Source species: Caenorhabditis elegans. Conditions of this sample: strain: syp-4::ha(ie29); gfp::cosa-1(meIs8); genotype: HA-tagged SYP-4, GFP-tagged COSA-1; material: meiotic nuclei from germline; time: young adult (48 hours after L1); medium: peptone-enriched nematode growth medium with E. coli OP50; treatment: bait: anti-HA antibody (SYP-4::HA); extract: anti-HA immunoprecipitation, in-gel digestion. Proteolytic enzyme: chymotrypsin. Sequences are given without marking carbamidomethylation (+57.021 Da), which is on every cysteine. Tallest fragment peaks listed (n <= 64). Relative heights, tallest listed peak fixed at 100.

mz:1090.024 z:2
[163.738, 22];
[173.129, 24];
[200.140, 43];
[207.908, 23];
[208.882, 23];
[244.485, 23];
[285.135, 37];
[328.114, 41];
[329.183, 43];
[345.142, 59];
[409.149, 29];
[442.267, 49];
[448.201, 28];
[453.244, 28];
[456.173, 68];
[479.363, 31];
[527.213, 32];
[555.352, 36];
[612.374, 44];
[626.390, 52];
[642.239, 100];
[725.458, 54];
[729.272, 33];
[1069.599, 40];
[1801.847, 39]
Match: AKEIIAVNETPDDQADSSIY
Chance of being right: 90%
Next best: none
Modified residues: none
Formula: C93H147N23O37
Intensity explained: 62%
Taxon: Caenorhabditis elegans
Observed mass: 2178.033 Da
Labelled peaks: 200.140 b2 | 328.114 internal PDD | 329.183 b3 | 345.142 internal NET | 442.267 b4 | 456.173 internal PDDQ | 527.213 internal PDDQA | 555.352 b5 | 626.390 b6 | 642.239 internal PDDQAD | 725.458 b7 | 1069.599 b10